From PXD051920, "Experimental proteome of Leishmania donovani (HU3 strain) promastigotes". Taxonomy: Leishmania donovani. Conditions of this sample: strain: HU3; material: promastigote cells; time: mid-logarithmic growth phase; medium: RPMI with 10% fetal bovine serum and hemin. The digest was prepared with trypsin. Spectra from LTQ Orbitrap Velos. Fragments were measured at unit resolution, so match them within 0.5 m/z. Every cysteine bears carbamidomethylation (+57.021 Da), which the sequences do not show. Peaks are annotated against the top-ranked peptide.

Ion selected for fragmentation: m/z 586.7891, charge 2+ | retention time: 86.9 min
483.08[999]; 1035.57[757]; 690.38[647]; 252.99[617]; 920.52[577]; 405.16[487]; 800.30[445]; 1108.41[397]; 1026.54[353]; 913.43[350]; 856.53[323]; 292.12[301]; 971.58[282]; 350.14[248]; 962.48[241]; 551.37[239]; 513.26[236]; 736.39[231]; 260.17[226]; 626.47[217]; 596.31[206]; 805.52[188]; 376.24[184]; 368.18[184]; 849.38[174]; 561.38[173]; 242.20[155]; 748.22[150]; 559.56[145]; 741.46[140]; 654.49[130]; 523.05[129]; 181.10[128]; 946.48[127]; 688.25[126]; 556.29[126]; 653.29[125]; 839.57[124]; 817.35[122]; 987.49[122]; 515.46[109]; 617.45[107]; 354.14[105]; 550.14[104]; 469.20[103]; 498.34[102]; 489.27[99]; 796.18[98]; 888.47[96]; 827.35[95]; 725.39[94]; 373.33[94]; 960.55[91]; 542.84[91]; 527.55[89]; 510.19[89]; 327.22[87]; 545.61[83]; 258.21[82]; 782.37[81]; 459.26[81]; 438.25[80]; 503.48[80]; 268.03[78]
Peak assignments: 260.17 (y2), 373.33 (y3), 690.38 (y6), 805.52 (y7), 920.52 (y8), 1035.57 (y9), 252.99 (b2), 368.18 (b3), 483.08 (b4), 596.31 (b5), 653.29 (b6), 800.30 (b7), 913.43 (b8), 1026.54 (b9), 242.20 (y2-18), 503.48 (y4-17), 350.14 (b3-18), 782.37 (b7-18)
Peptide candidates: {"HDDDIGM(+15.99)LLK": 0.99}
Mods: oxidation on M7
Molecular formula: C49H81N13O18S
Calculated mass: 1171.5543 Da
Error: +7.9 ppm
Share of listed intensity explained: 47%
Bond coverage: 9 of 9
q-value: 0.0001
Neutral mass: 1171.564 Da